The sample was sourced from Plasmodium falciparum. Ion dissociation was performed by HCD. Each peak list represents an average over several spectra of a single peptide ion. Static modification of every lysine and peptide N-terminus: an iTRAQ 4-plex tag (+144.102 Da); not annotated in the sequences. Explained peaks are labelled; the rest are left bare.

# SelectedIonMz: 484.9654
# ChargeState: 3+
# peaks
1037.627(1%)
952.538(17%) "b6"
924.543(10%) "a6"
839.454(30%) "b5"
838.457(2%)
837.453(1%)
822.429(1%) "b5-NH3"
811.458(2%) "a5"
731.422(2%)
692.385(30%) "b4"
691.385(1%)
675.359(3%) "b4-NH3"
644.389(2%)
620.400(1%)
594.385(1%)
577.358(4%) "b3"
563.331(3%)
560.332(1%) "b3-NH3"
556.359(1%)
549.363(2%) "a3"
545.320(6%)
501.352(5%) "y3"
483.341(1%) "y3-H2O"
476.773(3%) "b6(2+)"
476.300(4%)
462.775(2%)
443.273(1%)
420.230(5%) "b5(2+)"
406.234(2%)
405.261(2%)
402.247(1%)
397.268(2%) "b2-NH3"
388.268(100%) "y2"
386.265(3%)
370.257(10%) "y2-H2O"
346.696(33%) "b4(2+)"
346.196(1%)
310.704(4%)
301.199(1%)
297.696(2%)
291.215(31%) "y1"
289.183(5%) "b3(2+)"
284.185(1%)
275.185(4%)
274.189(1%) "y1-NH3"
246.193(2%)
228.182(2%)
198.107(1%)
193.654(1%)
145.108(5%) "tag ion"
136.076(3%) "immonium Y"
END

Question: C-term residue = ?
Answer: Lysine (K)

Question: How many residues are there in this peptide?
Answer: It has 9 residues.

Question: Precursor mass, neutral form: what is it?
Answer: The expression (m/z − 1.00728) × 3 evaluates to 1451.874 Da.

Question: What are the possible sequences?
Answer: RIYDFLIPK (99%)

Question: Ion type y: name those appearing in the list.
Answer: y1, y2 and y3.

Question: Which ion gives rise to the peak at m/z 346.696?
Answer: You are looking at b4(2+) at m/z 346.696, which corresponds to the first 4 residues (RIYD), charge 2+.

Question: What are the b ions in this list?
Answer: b3, b4, b5 and b6.